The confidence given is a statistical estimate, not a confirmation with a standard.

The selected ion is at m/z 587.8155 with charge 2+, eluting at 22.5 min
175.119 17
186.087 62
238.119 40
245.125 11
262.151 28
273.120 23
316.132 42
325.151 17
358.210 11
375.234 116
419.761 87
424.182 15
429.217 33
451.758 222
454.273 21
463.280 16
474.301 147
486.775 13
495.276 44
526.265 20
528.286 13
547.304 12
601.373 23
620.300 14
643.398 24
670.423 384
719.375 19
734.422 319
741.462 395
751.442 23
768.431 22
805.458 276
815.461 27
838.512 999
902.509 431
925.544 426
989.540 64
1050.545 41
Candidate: ANSPAM[+15.9949]LVLSR
Estimated probability: 0.99
Precursor mass error: -1.0 ppm; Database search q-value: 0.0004; Protein: UspA domain-containing protein (PPAR00522_LOCUS14004, A0A7S0VC41); Location: 110-120
Peak identities:
175.119 17 y1
186.087 62 b2
238.119 40 unassigned
245.125 11 a3
262.151 28 y2
273.120 23 b3
316.132 42 int. PAM[+15.9949]
325.151 17 unassigned
358.210 11 y3-NH3
375.234 116 y3
419.761 87 y8-CH4SO++
424.182 15 b5-NH3
429.217 33 int. PAM[+15.9949]L
451.758 222 y8++
454.273 21 unassigned
463.280 16 y9-CH4SO++
474.301 147 y4
486.775 13 unassigned
495.276 44 y9++
526.265 20 unassigned
528.286 13 int. PAM[+15.9949]LV
547.304 12 unassigned
601.373 23 unassigned
620.300 14 unassigned
643.398 24 unassigned
670.423 384 y6-CH4SO
719.375 19 unassigned
734.422 319 y6
741.462 395 y7-CH4SO
751.442 23 unassigned
768.431 22 unassigned
805.458 276 y7
815.461 27 unassigned
838.512 999 y8-CH4SO
902.509 431 y8
925.544 426 y9-CH4SO
989.540 64 y9
1050.545 41 unassigned

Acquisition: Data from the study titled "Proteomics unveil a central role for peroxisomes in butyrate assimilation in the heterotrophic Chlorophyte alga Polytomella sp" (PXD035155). The origin of the sample is Polytomella sp. SAG 198.80. The sample: strain: SAG 198.80; material: cells; medium: HAP medium with acetate (1 gC/L); time: exponential growth phase. Proteins were proteolysed with trypsin. Instrument for these spectra: Q Exactive HF.